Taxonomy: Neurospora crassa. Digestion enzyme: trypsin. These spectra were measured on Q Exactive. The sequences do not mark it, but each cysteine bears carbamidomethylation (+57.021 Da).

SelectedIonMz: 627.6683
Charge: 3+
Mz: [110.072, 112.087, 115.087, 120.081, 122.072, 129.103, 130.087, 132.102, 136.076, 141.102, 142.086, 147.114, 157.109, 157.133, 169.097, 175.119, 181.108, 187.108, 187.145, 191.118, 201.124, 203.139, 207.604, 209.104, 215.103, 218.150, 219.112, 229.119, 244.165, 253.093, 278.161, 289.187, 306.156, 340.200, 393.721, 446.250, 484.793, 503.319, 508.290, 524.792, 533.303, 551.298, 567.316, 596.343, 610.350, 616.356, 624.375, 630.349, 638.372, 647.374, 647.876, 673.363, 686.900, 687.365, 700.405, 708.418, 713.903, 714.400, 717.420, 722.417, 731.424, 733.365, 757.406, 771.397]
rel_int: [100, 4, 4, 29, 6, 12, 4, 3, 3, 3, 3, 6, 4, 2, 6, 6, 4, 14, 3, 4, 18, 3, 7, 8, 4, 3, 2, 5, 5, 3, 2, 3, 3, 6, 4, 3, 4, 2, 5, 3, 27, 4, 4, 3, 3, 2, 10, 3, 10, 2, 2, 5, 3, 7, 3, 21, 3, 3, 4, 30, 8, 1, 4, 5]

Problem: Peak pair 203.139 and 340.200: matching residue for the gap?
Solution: The gap equals 137.061 and corresponds to histidine (H), which has a residue mass of 137.059.

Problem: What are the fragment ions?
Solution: immonium H = 110.072 | b14-H3PO4++ = 722.417 | immonium F = 120.081 | b10-H3PO4++ = 533.303 | b12-H3PO4++ = 638.372 | internal AH = 209.104 | b12++ = 687.365 | y3+ = 340.200 | internal AP = 169.097 | b14++ = 771.397 | y5+ = 508.290 | internal FA-CO = 191.118 | b7++ = 393.721 | immonium R-NH3 = 112.087 | internal AH-CO = 181.108 | y1+ = 132.102 | internal AP-CO = 141.102 | internal PAH = 306.156 | b4+ = 446.250 | y2+ = 203.139 | b13-H3PO4++ = 686.900 | internal FA = 219.112

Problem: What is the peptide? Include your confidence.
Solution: RFAAPSRPLS[Phospho]PLPAHAL
Assignment confidence: firm, 98%
Alternatives: n/a

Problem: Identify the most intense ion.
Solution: For m/z 110.072, the assignment is immonium H: the immonium ion of histidine.